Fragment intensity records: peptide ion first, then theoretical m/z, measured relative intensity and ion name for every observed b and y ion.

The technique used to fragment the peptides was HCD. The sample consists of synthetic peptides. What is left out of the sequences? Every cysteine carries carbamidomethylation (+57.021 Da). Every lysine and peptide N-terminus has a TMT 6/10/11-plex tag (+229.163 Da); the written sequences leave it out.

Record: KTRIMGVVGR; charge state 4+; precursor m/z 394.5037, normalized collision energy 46
175.119 | 100 y1,
232.140 | 44 y2,
282.197 | 11 b3^3,
294.218 | 18 b1^2,
319.892 | 2 b4^3,
331.209 | 52 y3,
344.742 | 16 b2^2,
363.572 | 3 b5^3,
382.579 | 7 b6^3,
422.792 | 7 b3^2,
479.334 | 1 b4^2,
487.299 | 59 y5,
494.790 | 12 y9^2,
544.854 | 8 b5^2,
573.365 | 10 b6^2,
587.428 | 3 b1,
618.339 | 36 y6,
672.434 | 8 b8^2,
688.476 | 3 b2,
731.423 | 16 y7,
887.524 | 2 y8

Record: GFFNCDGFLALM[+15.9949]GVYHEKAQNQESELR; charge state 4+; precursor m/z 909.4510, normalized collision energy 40
175.119 | 46 y1,
287.192 | 12 b1,
288.203 | 33 y2,
434.260 | 43 b2,
504.278 | 15 y4,
581.328 | 46 b3,
620.985 | 3 y13^3,
633.320 | 6 y5,
695.371 | 55 b4,
716.391 | 14 y10^2,
761.379 | 8 y6,
780.913 | 15 y11^2,
849.442 | 22 y12^2,
875.422 | 13 y7,
930.974 | 25 y13^2,
970.429 | 39 b6,
980.508 | 5 y14^2,
1003.480 | 11 y8,
1009.019 | 16 y15^2,
1027.450 | 100 b7,
1074.517 | 20 y9,
1082.536 | 4 y16^2,
1174.519 | 56 b8,
1287.603 | 10 b9,
1358.640 | 9 b10,
1431.775 | 6 y10,
1560.818 | 7 y11

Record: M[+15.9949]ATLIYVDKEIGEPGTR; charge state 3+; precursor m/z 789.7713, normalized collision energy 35
175.119 | 22 y1,
276.167 | 2 y2,
333.188 | 2 y3,
377.206 | 7 b1,
430.241 | 100 y4,
448.243 | 3 b2,
549.290 | 4 b3,
559.283 | 3 y5,
608.348 | 77 y9^2,
616.305 | 13 y6,
662.374 | 8 b4,
665.862 | 5 y10^2,
715.396 | 7 y11^2,
729.389 | 16 y7,
755.441 | 2 b9^2,
775.459 | 8 b5,
796.928 | 13 y12^2,
819.962 | 5 b10^2,
853.470 | 8 y13^2,
858.432 | 6 y8,
905.015 | 2 b12^2,
910.012 | 18 y14^2,
938.522 | 24 b6,
960.536 | 11 y15^2,
969.537 | 10 b13^2,
996.054 | 22 y16^2,
1037.590 | 11 b7,
1046.574 | 1 b15^2,
1097.098 | 3 b16^2,
1152.617 | 4 b8,
1215.689 | 6 y9,
1330.716 | 7 y10,
1429.785 | 5 y11,
1592.848 | 7 y12,
1705.932 | 2 y13,
1991.101 | 3 y16

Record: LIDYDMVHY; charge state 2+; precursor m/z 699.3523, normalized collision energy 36
319.140 | 36 y2,
343.254 | 11 b1,
418.208 | 2 y3,
456.338 | 9 b2,
549.249 | 1 y4,
571.365 | 29 b3,
734.429 | 7 b4,
849.456 | 100 b5,
980.496 | 47 b6,
1079.564 | 16 b7

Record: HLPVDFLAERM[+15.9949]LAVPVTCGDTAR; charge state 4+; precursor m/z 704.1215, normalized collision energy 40
175.119 | 40 y1,
240.660 | 4 b2^2,
246.156 | 7 y2,
289.187 | 9 b3^2,
338.721 | 8 b4^2,
347.204 | 50 y3,
367.229 | 74 b1,
396.234 | 53 b5^2,
469.768 | 14 b6^2,
469.936 | 4 b10^3,
480.313 | 100 b2,
488.729 | 9 y9^2,
518.948 | 7 b11^3,
519.252 | 31 y5,
526.311 | 11 b7^2,
561.829 | 5 b8^2,
626.350 | 4 b9^2,
676.434 | 6 b4,
679.283 | 40 y6,
777.919 | 19 b11^2,
780.331 | 96 y7,
791.461 | 38 b5,
834.461 | 21 b12^2,
869.979 | 37 b13^2,
879.399 | 32 y8,
919.513 | 16 b14^2,
938.530 | 15 b6,
976.452 | 90 y9,
1051.614 | 7 b7,
1075.520 | 4 y10,
1251.693 | 10 b9,
1259.641 | 5 y12

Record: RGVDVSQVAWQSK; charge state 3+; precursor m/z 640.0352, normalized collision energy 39
232.158 | 2 y2^2,
329.198 | 55 b4^2,
376.276 | 26 y1,
378.732 | 5 b5^2,
386.271 | 3 b1,
422.248 | 14 b6^2,
463.308 | 72 y2,
486.277 | 100 b7^2,
535.811 | 38 b8^2,
542.361 | 1 b3,
571.330 | 27 b9^2,
591.366 | 48 y3,
657.388 | 16 b4,
664.370 | 2 b10^2,
728.399 | 2 b11^2,
756.457 | 3 b5,
777.446 | 25 y4,
843.489 | 7 b6,
848.483 | 18 y5,
947.551 | 3 y6,
971.547 | 16 b7,
1070.616 | 4 b8,
1141.653 | 7 b9